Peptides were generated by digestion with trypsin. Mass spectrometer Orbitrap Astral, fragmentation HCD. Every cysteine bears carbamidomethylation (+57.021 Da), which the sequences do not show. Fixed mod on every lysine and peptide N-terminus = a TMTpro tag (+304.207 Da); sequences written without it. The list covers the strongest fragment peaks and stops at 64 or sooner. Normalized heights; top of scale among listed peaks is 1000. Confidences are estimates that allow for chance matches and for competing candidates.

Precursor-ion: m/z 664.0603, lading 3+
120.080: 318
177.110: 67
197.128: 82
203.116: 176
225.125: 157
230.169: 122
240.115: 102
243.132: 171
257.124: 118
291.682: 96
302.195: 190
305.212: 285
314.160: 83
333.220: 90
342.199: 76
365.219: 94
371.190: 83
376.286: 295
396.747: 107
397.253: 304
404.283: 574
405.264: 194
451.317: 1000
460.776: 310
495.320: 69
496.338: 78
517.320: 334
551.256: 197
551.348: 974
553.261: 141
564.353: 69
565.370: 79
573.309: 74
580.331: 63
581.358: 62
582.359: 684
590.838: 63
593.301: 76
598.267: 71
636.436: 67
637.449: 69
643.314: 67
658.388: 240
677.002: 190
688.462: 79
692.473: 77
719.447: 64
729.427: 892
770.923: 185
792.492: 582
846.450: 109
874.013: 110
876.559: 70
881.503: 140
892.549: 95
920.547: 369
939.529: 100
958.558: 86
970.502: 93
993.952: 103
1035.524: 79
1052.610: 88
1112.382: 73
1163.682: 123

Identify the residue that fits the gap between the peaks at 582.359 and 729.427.
Gap: 147.068 | Match: phenylalanine (F) | Residue mass: 147.068

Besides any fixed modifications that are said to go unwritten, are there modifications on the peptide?
The answer is no.

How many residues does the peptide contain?
11 residues in total.

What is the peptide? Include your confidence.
{"VFLQQLEVFMK": "very high"}

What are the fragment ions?
imm. F at 120.080 | int. LE at 243.132 | int. QQ at 257.124 | y2²⁺ at 291.682 | whole tag at 305.212 | int. LEV at 342.199 | y3²⁺ at 365.219 | int. QLE at 371.190 | a1 at 376.286 | b1 at 404.283 | y1 at 451.317 | b2 at 551.348 | y2 at 582.359 | y7-H2O²⁺ at 590.838 | a3 at 636.436 | prec-NH3³⁺ at 658.388 | y3 at 729.427 | b4 at 792.492 | a5 at 892.549 | b5 at 920.547 | y5-H2O at 939.529 | y6-H2O at 1052.610

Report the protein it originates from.
Betaine--homocysteine S-methyltransferase 1 (BHMT, Q93088), residues 140 to 150.

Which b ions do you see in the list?
b1, b2, b4 and b5.